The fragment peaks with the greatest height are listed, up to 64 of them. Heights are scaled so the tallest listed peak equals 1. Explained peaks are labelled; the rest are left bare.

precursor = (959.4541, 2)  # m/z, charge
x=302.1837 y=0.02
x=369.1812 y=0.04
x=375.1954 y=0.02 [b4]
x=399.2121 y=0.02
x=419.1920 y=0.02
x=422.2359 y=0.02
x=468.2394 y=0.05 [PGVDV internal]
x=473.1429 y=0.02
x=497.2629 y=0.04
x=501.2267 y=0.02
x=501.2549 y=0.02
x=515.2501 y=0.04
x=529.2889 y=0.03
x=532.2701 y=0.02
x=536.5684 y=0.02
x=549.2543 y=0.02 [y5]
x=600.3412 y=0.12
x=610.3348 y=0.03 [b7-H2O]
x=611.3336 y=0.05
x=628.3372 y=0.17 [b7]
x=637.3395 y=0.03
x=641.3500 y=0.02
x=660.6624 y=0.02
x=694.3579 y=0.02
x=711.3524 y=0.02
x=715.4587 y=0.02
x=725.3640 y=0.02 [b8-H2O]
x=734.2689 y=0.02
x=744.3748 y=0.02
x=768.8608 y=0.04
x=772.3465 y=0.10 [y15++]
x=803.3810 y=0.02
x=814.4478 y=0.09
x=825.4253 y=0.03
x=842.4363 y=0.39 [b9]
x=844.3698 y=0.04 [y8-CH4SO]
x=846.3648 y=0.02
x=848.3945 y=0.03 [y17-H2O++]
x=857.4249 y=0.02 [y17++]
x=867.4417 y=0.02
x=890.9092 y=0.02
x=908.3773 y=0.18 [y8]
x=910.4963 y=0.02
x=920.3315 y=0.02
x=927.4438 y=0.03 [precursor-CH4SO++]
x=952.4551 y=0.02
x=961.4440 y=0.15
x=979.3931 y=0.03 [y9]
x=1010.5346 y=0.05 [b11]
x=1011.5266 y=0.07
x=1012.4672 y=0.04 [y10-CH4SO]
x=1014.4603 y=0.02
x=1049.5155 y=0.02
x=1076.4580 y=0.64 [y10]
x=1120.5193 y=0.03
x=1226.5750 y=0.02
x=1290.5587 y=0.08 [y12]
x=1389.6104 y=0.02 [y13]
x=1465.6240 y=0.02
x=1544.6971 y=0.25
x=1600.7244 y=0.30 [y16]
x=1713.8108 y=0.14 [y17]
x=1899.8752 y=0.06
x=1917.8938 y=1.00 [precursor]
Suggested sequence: GFIGPGVDVPAPDM(+15.99)STGER
P(correct): 90%
Molecular formula: C82H128N22O29S
Intensity explained: 68%
Observed mass: 1916.894 Da
Order not fixed by the main ion series: G1-F2, P5-G6, D8-V9, P12-M14, S15-R19

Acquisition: Sample source (organism): Bos taurus. Embryo pools lysed, reduced, alkylated and Trypsin/LysC digested with PreOmics iST kit; one embryo-equivalent (~300 ng) on Aurora C18 nanoLC column, 120 min gradient, timsTOF Pro DDA-PASEF; spectral counting quantification. Proteins were cut into peptides with trypsin. Spectra were acquired on timsTOF Pro.